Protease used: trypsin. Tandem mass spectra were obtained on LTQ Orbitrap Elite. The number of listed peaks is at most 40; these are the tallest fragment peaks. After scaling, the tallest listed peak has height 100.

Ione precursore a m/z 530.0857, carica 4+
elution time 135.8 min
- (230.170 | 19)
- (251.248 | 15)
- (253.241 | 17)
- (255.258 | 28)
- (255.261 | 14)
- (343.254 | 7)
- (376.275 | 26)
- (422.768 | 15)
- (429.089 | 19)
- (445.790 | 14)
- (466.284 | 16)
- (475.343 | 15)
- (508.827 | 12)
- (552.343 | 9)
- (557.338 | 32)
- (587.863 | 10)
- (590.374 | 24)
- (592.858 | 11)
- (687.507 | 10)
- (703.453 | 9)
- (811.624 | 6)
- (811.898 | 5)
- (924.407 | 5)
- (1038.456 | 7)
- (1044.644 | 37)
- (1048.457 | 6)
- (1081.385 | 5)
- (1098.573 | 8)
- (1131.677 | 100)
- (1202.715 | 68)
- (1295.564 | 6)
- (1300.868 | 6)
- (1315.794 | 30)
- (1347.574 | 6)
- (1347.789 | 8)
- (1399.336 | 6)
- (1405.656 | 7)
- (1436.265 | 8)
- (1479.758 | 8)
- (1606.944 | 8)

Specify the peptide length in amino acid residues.
Peptide length = 14 residues.

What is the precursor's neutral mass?
2116.314 Da, obtained as 4 × (m/z − 1.00728).

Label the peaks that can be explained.
376.275 is y1 +K[TMT6plex], 475.343 is y2 +V, 590.374 is y3 +D, 703.453 is y4 +L, 422.768 is b4^2, 466.284 is b5^2 +S, 1044.644 is b6 +L, 1131.677 is b7 +S, 1202.715 is b8 +A, 1315.794 is b9 +L, 557.338 is b7-18^2, 592.858 is b8-18^2, 230.170 is tag ion

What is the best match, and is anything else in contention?
1) [TMT6plex]-K[TMT6plex]GAESLSALVLDVK[TMT6plex] | 99%

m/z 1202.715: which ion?
mz=1202.715; ion=b8; description=the first 8 residues (KGAESLSA), charge 1+

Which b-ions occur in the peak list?
b4, b5, b6, b7, b8 and b9.

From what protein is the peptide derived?
Thymidine phosphorylase (A0A3Q2EFP3), residues 190 to 203.